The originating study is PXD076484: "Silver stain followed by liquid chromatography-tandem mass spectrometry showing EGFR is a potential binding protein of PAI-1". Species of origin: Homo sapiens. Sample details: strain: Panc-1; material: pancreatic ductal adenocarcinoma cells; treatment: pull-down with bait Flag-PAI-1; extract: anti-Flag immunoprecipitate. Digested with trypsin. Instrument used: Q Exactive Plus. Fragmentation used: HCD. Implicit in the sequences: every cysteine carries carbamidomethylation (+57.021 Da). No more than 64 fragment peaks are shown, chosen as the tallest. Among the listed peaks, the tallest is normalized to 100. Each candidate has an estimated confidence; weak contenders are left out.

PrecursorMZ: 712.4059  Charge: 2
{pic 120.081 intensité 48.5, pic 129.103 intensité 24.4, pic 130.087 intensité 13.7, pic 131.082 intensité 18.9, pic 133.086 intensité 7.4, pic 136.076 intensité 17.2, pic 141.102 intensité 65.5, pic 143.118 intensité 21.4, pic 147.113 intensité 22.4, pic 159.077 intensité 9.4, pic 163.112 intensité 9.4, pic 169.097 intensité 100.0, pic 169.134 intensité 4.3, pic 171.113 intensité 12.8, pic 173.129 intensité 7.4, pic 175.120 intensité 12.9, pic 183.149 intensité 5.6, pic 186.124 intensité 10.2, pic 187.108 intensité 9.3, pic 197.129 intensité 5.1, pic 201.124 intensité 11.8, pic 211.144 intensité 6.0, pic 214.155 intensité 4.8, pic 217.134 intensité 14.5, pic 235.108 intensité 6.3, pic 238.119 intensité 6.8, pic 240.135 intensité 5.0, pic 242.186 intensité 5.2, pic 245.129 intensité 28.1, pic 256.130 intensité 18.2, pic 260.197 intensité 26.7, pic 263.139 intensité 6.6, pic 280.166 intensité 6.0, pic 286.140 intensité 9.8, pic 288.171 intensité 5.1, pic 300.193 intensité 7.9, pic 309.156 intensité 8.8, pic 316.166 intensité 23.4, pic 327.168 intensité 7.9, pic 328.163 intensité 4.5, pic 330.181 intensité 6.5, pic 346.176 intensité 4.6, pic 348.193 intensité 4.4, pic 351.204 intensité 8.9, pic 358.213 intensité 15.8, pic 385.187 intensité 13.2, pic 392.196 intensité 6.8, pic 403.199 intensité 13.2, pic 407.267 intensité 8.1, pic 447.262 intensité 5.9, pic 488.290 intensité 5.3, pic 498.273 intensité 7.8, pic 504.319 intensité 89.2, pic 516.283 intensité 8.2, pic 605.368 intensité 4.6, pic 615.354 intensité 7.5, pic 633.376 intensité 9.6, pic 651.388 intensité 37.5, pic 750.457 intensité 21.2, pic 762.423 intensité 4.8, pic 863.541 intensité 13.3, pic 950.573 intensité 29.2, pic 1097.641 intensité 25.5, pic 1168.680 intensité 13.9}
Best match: SAPAFSLVFPFLK
How sure: 99%
Other possibilities: none
PTMs: none
Formula: C72H106N14O16
Monoisotopic mass: 1422.7911 Da
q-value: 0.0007
Protein: Stalled ribosome sensor GCN1 (GCN1, Q92616)
Residues: 974-986
Taxon: Homo sapiens
Peptide ends: one end was not made by the enzyme
Residues the ladder does not order: S1-A2
Fragment matches: {"imm F": 120.08, "y_1-H2O": 129.10, "y_1-NH3": 130.09, "a_2": 131.08, "internal AP-CO": 141.10, "y_1": 147.11, "b_2": 159.08, "internal AP": 169.10, "internal SL-CO": 173.13, "internal SL": 201.12, "internal FP-CO": 217.13, "internal FS": 235.11, "b_3-H2O": 238.12, "internal APA": 240.14, "y_2-H2O": 242.19, "internal FP": 245.13, "b_3": 256.13, "y_2": 260.20, "internal SLV": 300.19, "b_4-H2O": 309.16, "internal PAF": 316.17, "b_4": 327.17, "internal FSL-H2O": 330.18, "internal FSL": 348.19, "internal PFL": 358.21, "internal FPF": 392.20, "internal PAFS": 403.20, "y_3": 407.27, "internal FSLV": 447.26, "y_4": 504.32, "internal PAFSL": 516.28, "internal PAFSLV": 615.35, "y_11++": 633.38, "y_5": 651.39, "y_6": 750.46, "y_7": 863.54, "y_8": 950.57, "y_9": 1097.64, "y_10": 1168.68}